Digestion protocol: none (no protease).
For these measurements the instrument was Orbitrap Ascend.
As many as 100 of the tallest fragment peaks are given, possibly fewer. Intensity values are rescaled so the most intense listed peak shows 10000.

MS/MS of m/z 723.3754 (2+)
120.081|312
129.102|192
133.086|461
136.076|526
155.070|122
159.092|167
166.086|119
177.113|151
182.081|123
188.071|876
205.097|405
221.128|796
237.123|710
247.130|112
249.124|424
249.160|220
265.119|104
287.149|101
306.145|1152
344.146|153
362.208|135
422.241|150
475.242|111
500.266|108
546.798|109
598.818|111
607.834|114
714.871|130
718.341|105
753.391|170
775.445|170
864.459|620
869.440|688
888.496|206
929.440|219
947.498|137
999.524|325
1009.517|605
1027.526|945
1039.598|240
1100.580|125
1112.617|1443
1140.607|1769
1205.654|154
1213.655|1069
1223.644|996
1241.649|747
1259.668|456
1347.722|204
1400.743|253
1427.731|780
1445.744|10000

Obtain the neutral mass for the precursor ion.
M = (m/z − 1.00728) × 2 = 1444.736 Da.

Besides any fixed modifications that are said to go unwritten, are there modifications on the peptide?
Yes. On the peptide: cyclisation to pyroglutamate on the N-terminus.

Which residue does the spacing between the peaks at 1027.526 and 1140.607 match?
That is a gap of 113.081, so it matches leucine or isoleucine (L/I) (residue mass 113.084).

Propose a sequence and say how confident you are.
{"[Gln->pyro-Glu]-QELPREKYLTW": "99%"}

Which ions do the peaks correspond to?
y1 205.10, y2 306.15, y8^2 546.80, b7 864.46, b8 1027.53, b9 1140.61, b10 1241.65, b8-H2O 1009.52, b10-H2O 1223.64, a8 999.52, a9 1112.62, a10 1213.66, precursor-NH3^2 714.87, precursor 1445.74, immonium Y 136.08, immonium W 159.09

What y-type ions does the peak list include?
y1, y2 and y8.